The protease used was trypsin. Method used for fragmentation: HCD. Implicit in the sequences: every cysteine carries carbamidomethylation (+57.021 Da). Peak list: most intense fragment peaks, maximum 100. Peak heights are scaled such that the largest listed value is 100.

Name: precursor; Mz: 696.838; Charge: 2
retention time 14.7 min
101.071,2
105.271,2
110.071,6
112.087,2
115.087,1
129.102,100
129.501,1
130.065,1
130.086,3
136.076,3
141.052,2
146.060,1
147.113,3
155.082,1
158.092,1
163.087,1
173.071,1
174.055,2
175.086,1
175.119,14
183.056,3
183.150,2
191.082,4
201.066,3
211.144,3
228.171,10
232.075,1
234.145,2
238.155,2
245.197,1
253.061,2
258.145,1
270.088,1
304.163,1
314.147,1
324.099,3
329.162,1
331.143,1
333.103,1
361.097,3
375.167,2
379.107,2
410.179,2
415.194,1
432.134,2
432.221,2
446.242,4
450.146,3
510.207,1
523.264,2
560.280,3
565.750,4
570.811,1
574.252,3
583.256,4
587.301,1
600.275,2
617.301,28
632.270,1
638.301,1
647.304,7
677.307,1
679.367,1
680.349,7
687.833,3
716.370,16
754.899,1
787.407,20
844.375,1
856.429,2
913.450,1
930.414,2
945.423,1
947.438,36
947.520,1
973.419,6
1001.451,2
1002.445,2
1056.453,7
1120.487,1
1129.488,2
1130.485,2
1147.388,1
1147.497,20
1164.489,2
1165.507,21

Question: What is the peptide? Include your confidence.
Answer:
- VKW(diox)CAVGQQER 0.90

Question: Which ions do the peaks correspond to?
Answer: 101.071 -> imm(Q), 112.087 -> imm(R-NH3), 158.092 -> y1-NH3+, 175.119 -> y1+, 211.144 -> b2-NH3+, 228.171 -> b2+, 232.075 -> CA internal, 304.163 -> y2+, 314.147 -> GQQ internal, 331.143 -> CAV internal, 379.107 -> W(diox)C internal, 415.194 -> y3-NH3+, 432.221 -> y3+, 446.242 -> b3+, 450.146 -> W(diox)CA internal, 560.280 -> y4+, 574.252 -> y9-H2O++, 583.256 -> y9++, 600.275 -> y5-NH3+, 617.301 -> y5+, 638.301 -> y10-H2O++, 647.304 -> y10++, 677.307 -> b5+, 687.833 -> precursor-H2O++, 716.370 -> y6+, 787.407 -> y7+, 930.414 -> y8-NH3+, 947.438 -> y8+, 1147.497 -> y9-H2O+, 1165.507 -> y9+